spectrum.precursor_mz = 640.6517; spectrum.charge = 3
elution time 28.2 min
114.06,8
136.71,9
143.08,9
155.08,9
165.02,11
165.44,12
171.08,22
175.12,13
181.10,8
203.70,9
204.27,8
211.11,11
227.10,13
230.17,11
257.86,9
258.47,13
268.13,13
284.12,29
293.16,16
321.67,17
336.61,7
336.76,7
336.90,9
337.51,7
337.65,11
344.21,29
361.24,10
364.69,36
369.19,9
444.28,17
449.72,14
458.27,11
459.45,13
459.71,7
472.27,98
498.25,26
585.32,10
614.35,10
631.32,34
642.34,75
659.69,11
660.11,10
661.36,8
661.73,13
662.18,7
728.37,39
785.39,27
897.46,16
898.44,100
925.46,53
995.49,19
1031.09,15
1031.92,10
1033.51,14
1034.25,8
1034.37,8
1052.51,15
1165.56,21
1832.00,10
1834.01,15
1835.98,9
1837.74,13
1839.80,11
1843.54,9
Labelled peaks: 898.44 [y10], 472.27 [b2], 642.34 [b4], 925.46 [b7], 728.37 [y8], 364.69 [y8^2], 631.32 [y7], 284.12 [internal P[Oxidation]GP[Oxidation]], 344.21 [b1], 785.39 [y9], 498.25 [y11^2], 171.08 [internal P[Oxidation]G], 1165.56 [y13], 995.49 [y11], 444.28 [a2], 897.46 [a7], 1052.51 [y12], 449.72 [y10^2], 175.12 [y1], 227.10 [internal P[Oxidation]P[Oxidation]], 268.13 [internal P[Oxidation]GP], 230.17 [cleaved tag], 211.11 [internal PP[Oxidation]], 585.32 [b3], 614.35 [a4], 155.08 [internal GP], 143.08 [internal P[Oxidation]G-28]
Ranking:
1. [TMT6plex]-NQP[Oxidation]GP[Oxidation]P[Oxidation]GPP[Oxidation]GPP[Oxidation]GSAGAR, 75%
2. another sequence or form, 25%
Observed mass: 1918.933 Da

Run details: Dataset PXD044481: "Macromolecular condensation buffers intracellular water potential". The sample was obtained from Mus musculus. Conditions of this sample: material: primary lung fibroblasts; tmt channels: control, hypoosmotic, hyperosmotic, low temperature, high temperature (duplicates) mixed in one run. Peptides were generated by digestion with trypsin. Mass spectrometer: Q Exactive. Fragmentation method: HCD.